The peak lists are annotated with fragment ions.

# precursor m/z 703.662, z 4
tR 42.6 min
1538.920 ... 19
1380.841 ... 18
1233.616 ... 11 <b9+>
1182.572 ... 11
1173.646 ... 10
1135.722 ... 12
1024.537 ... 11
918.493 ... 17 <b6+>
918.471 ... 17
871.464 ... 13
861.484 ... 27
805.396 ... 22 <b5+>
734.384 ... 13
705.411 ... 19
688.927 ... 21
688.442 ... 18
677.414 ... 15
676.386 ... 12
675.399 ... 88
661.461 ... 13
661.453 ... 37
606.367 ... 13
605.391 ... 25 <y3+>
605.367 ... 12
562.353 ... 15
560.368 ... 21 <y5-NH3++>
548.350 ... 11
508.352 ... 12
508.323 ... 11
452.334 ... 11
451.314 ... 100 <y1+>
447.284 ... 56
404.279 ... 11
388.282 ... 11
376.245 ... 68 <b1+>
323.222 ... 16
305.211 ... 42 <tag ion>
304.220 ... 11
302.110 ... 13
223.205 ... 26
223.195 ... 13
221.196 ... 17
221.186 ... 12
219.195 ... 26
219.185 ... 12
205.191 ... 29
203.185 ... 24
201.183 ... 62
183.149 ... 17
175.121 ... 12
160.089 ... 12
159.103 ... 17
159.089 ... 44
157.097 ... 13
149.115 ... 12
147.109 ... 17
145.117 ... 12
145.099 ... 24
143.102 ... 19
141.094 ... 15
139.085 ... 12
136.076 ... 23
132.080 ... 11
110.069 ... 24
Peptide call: (itraq8)-AQDEGLLSDVVPFK(itraq8)VPGK(itraq8) - 75%
Measured neutral mass: 2810.619 Da

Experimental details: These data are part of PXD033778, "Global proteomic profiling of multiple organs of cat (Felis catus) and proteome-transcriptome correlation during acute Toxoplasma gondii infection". The sample derives from Felis catus. Conditions of this sample: time: 7 days post-infection. Proteins were cut into peptides with trypsin. Analysis was carried out on TripleTOF 5600.